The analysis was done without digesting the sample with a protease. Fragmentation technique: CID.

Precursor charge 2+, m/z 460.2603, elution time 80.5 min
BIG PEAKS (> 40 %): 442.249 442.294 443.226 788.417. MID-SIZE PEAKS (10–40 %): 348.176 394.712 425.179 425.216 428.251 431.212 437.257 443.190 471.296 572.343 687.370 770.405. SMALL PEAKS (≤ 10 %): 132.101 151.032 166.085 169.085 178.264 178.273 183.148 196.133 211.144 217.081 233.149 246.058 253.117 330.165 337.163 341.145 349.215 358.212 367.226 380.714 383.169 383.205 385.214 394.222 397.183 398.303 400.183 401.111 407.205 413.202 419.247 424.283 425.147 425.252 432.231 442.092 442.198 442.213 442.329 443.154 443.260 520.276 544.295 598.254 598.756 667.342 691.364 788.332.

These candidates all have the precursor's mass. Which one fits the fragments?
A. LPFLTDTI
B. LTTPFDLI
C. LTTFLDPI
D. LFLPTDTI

Result: A, LPFLTDTI.

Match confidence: 0.98
Matched peaks: 132.10 y1+ | 233.15 y2+ | 348.18 y3+ | 211.14 b2+ | 358.21 b3+ | 471.30 b4+ | 572.34 b5+ | 687.37 b6+ | 788.42 b7+ | 330.17 y3-H2O+ | 431.21 y4-H2O+ | 544.30 y5-H2O+ | 691.36 y6-H2O+ | 770.41 b7-H2O+ | 183.15 a2+